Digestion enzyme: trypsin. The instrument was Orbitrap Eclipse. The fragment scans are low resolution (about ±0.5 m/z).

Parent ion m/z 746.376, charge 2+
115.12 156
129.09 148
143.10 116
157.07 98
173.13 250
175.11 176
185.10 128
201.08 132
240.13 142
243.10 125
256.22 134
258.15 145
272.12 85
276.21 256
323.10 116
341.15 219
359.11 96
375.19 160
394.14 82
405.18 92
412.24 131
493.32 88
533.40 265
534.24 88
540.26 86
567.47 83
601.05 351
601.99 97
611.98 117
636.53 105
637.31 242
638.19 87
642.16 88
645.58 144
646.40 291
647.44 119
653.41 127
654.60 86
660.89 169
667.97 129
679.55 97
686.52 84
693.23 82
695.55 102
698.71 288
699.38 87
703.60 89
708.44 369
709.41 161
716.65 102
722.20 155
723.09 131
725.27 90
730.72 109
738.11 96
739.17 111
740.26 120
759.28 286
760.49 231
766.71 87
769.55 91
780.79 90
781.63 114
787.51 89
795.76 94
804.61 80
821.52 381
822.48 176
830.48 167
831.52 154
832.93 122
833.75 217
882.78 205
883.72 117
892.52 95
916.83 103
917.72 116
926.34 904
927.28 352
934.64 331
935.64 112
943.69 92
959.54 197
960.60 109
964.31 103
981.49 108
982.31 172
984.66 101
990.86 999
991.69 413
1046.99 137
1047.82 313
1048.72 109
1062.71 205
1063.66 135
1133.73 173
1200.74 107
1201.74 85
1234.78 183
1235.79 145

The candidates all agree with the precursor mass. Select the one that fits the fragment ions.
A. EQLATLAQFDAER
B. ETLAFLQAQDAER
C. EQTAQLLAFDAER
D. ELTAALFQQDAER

Candidate C.

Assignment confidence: 99%
Marked peaks: 175.11 = y1, 240.13 = b2-H2O, 258.15 = b2, 341.15 = b3-H2O, 359.11 = b3, 375.19 = y3, 412.24 = b4-H2O, 540.26 = b5-H2O, 567.47 = y10++, 637.31 = y5, 638.19 = y5 M+1, 653.41 = b6-H2O, 708.44 = y6, 709.41 = y6 M+1, 804.61 = y7-NH3, 821.52 = y7, 822.48 = y7 M+1, 934.64 = y8, 935.64 = y8 M+1, 984.66 = b9-H2O, 1062.71 = y9, 1063.66 = y9 M+1, 1133.73 = y10, 1234.78 = y11, 1235.79 = y11 M+1